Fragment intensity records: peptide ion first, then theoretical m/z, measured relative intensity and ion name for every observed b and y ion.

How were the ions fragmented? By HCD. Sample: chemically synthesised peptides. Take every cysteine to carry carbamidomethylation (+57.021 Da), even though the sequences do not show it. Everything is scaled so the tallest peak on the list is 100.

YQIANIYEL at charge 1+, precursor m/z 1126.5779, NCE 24
292.129 9 b2
405.213 11 b3
424.208 7 y3
476.250 9 b4
537.292 1 y4
590.293 29 b5
651.335 11 y5
703.377 100 b6
722.372 8 y6
835.456 11 y7
866.441 36 b7
995.483 40 b8

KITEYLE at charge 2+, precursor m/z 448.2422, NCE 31
148.060 100 y1
242.186 6 b2
261.145 16 y2
343.234 5 b3
472.277 19 b4
635.340 41 b5
748.424 10 b6

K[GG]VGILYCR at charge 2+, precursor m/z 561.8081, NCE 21
175.119 4 y1
335.150 7 y2
342.214 37 b2
399.235 6 b3
498.213 16 y3
512.319 21 b4
611.297 29 y4
625.403 11 b5
724.381 11 y5
781.403 100 y6
788.466 7 b6
880.471 8 y7

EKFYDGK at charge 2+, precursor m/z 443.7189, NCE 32
147.113 29 y1
204.134 100 y2
258.145 5 b2
319.161 51 y3
379.198 5 y6++
405.213 8 b3
482.225 41 y4
629.293 82 y5
757.388 2 y6

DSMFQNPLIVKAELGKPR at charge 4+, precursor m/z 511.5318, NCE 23
203.066 13 b2
334.107 8 b3
440.950 9 y12+++
449.777 3 y8++
457.288 2 y4
478.965 15 y13+++
481.175 4 b4
499.311 6 y9++
521.651 37 y14+++
555.853 12 y10++
570.674 100 y15+++
612.395 2 y11++
614.354 37 y16+++
643.364 2 y17+++
660.922 20 y12++
723.277 2 b6
770.452 1 y7
781.972 9 y14++
855.507 2 y15++

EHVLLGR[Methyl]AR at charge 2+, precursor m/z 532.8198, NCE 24
175.119 9 y1
267.109 27 b2
366.177 24 b3
399.769 6 y7++
468.299 100 y8++
473.294 14 y4
479.261 12 b4
586.378 12 y5
592.345 7 b5
699.462 16 y6
798.531 10 y7
890.521 3 b8

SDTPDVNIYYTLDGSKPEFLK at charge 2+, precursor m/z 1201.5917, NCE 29
147.113 7 y1
203.066 5 b2
260.197 6 y2
304.114 13 b3
407.265 12 y3
516.194 9 b5
615.262 23 b6
633.361 69 y5
729.305 18 b7
761.456 11 y6
837.443 5 y14++
842.389 44 b8
894.464 12 y15++
905.509 68 y8
943.999 17 y16++
1005.452 19 b9
1020.536 35 y9
1050.038 97 y18++
1100.562 53 y19++
1133.620 31 y10
1168.516 12 b10
1234.668 61 y11
1269.563 7 b11
1397.731 78 y12
1497.674 7 b13
1560.794 100 y13
1673.879 35 y14
1787.921 39 y15
1886.990 9 y16

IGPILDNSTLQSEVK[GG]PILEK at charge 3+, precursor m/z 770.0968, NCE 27
147.113 14 y1
171.113 9 b2
268.166 31 b3
276.155 11 y2
381.250 33 b4
389.239 16 y3
421.261 8 y6++
470.795 17 y7++
494.334 20 b5
502.324 2 y4
535.316 6 y8++
578.832 20 y9++
599.376 98 y5
609.361 8 b6
642.862 12 y10++
699.404 11 y11++
749.927 5 y12++
793.443 14 y13++
810.436 3 b8
841.514 48 y6
850.465 19 y14++
855.457 5 b15++
907.978 67 y15++
911.483 14 b9
940.583 37 y7
960.525 2 b17++
964.520 100 y16++
1021.062 20 y17++
1024.567 9 b10
1069.589 34 y18++
1098.099 25 y19++
1152.626 5 b11
1156.657 50 y9
1239.658 2 b12
1284.716 19 y10
1368.701 3 b13
1397.800 6 y11
1467.769 3 b14

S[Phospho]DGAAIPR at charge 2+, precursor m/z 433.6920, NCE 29
175.119 17 y1
272.172 45 y2
283.033 5 b2
340.054 6 b3
385.256 28 y3
456.293 100 y4
527.330 93 y5
584.352 33 y6
699.378 9 y7

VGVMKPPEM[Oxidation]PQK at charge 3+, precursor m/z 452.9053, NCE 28
147.113 5 y1
157.097 19 b2
256.166 4 b3
372.224 7 y3
373.181 2 y6++
421.707 37 y7++
485.755 22 y8++
519.260 5 y4
551.275 13 y9++
600.809 13 y10++
629.320 100 y11++
648.302 1 y5
745.355 8 y6
842.408 94 y7
970.503 4 y8
1101.543 2 y9

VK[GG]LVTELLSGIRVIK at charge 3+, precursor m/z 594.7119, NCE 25
147.113 9 y1
260.197 2 y2
342.214 14 b2
386.756 2 y7++
443.298 8 y8++
449.274 6 b7++
455.298 7 b3
499.840 4 y9++
505.816 3 b8++
554.366 3 b4
614.885 13 y11++
628.450 4 y5
664.419 18 y12++
685.472 13 y6
720.961 100 y13++
761.969 15 b13++
772.504 32 y7
784.456 18 b6
818.511 12 b14++
842.030 15 y14++
885.588 9 y8
897.540 22 b7

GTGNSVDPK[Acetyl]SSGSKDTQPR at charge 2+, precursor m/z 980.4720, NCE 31
272.172 15 y2
330.141 3 b4
417.173 4 b5
501.278 32 y4
616.305 9 y5
616.815 3 y11++
631.268 21 b7
665.341 90 y12++
722.855 22 y13++
744.400 4 y6
815.905 5 y15++
831.432 4 y7
888.453 16 y8
901.437 10 y17++
975.485 15 y9
1062.517 33 y10
1232.623 3 y11
1329.676 100 y12
1444.703 34 y13

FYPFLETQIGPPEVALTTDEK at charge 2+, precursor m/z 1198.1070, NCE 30
311.139 7 b2
391.182 5 y3
408.192 15 b3
492.230 12 y4
593.278 17 y5
668.344 5 b5
706.362 16 y6
777.399 22 y7
797.387 12 b6
876.467 6 y8
898.435 4 b7
1102.563 11 y10
1199.615 57 y11
1256.637 100 y12
1369.721 24 y13
1598.827 6 y15

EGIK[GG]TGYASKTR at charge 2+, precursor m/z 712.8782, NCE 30
175.119 11 y1
187.071 7 b2
276.167 7 y2
404.262 8 y3
491.294 17 y4
542.293 9 b4
562.331 18 y5
563.304 57 y9++
619.846 19 y10++
648.357 16 y11++
725.394 11 y6
782.416 72 y7
883.463 100 y8
1125.601 30 y9